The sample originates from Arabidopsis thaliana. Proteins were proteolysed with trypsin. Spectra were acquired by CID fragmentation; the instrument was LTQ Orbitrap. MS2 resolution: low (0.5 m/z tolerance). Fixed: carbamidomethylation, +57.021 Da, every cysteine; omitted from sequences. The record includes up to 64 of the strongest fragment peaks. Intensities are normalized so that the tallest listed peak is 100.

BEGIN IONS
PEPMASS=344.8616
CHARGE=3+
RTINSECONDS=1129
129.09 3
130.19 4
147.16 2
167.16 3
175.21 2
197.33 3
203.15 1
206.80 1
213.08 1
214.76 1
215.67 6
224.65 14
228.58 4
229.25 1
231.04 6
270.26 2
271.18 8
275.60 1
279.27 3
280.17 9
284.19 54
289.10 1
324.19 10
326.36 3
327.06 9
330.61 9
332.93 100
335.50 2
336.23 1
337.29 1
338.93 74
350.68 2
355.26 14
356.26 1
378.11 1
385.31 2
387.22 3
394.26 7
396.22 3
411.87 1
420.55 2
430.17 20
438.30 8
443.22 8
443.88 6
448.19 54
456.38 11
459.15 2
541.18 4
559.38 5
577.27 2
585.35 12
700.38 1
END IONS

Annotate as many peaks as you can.
175.21  y1 +R
167.16  y3++ +SA
448.19  y4 +D
224.65  y4++
577.27  y5 +E
396.22  y7++ +LT
355.26  b3 +KIL
456.38  b4 +T
228.58  b4++
585.35  b5 +E
700.38  b6 +D
394.26  b7++ +S
215.67  y4-H2O++
280.17  y5-H2O++
330.61  y6-H2O++
387.22  y7-H2O++
438.30  b4-H2O
284.19  b5-H2O++
385.31  b7-H2O++
430.17  b8++ or y4-H2O
338.93  p-H2O+++
356.26  b3 M+1

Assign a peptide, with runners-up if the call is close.
KILTEDSAR
Probability: 0.99

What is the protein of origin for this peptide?
Phototropin-2 (PHOT2, P93025), residues 672 to 680 (not unique: other genes encoding it, 1).

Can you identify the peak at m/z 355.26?
The peak at m/z 355.26 is assigned to b3, which represents the first 3 residues (KIL), charge 1+.

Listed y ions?
y1, y3, y4, y5 and y7.

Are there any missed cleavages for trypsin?
No cut occurred after K1, so the count is 1.